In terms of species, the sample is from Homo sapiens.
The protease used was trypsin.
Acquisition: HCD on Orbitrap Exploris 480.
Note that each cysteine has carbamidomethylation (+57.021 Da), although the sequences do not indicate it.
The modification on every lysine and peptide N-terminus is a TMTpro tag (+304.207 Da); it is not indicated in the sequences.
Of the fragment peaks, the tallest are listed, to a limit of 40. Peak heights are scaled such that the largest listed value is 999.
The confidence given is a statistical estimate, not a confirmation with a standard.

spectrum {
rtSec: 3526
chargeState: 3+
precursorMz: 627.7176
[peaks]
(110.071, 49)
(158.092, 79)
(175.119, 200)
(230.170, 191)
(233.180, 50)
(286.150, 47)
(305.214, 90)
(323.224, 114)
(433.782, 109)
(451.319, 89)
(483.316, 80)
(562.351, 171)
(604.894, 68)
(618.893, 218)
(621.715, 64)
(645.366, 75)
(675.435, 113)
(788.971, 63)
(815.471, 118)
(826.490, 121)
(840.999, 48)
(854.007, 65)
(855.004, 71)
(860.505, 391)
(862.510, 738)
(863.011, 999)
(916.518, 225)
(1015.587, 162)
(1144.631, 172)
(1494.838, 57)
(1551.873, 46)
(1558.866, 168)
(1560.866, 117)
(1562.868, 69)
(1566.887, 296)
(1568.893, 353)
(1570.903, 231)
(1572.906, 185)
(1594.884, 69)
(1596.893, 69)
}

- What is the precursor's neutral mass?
  Computed: 1880.131 Da. Method: (m/z − 1.00728) × 3.

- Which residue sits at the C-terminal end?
  Residue: arginine (R).

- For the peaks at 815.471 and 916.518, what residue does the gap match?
  Observed difference: 101.047. Matching residue: threonine (T). Residue mass: 101.048.

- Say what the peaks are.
  y1 +R 175.119
y6 645.366
y8 +GI 815.471
y9 +T 916.518
y10 +V 1015.587
y11 +E 1144.631
b2++ +KE 433.782
b3++ +V 483.316
b5++ +TG 562.351
b6++ +I 618.893
b7++ +I 675.435
y1-NH3 158.092
y3-NH3 286.150
p-H2O+++ 621.715
intact tag 305.214

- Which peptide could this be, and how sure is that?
  KEVTGIITQGAR (confident)

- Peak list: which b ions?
  b2, b3, b5, b6 and b7.

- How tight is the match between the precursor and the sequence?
  Theoretical m/z = 627.7186, thus error = -1.6 ppm.

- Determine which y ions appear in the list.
  y1, y6, y8, y9, y10 and y11.